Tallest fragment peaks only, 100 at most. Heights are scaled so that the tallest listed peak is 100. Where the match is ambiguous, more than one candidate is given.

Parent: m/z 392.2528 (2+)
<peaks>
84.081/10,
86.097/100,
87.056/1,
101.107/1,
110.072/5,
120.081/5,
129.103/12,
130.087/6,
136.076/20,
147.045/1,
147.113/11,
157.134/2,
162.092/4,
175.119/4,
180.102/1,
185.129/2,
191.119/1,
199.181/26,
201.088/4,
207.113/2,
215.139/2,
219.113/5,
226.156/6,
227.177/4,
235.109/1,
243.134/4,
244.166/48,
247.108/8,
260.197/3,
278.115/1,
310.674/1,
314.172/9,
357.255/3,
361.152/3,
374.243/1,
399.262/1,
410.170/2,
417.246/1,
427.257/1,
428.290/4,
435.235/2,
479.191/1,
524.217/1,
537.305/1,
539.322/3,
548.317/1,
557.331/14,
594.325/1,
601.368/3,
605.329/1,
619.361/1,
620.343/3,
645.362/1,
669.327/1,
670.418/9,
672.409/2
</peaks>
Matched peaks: y1 = 147.113; y2 = 244.166; y3 = 357.255; y4 = 428.290; y5 = 557.331; y6 = 670.418; b2 = 227.177; b4 = 427.257; y1-H2O = 129.103; y1-NH3 = 130.087; y2-H2O = 226.156; y5-H2O = 539.322; a2 = 199.181; a4 = 399.262; int AL-CO = 157.134; int AL = 185.129; int EA = 201.088; int IE-CO = 215.139; int IE = 243.134; int IEA = 314.172; imm. K-NH3 = 84.081; imm. L/I = 86.097; imm. K = 101.107
Top candidate: IIEALPK, probability 0.98
Formula: C37H66N8O10 | Precursor error: +1.1 ppm | Explained intensity: 76% | Cleavages seen: 6 of 6 | Order not fixed by the main ion series: none

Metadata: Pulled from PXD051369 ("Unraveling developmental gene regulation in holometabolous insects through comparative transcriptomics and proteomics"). Species: Bombyx mori. Recorded for this sample: material: whole animal; time: pupa, day 3 post-pupation; stage: pupa. Proteolytic enzyme: trypsin. The fragmentation method was HCD, and the measurements were made on Orbitrap Exploris 480.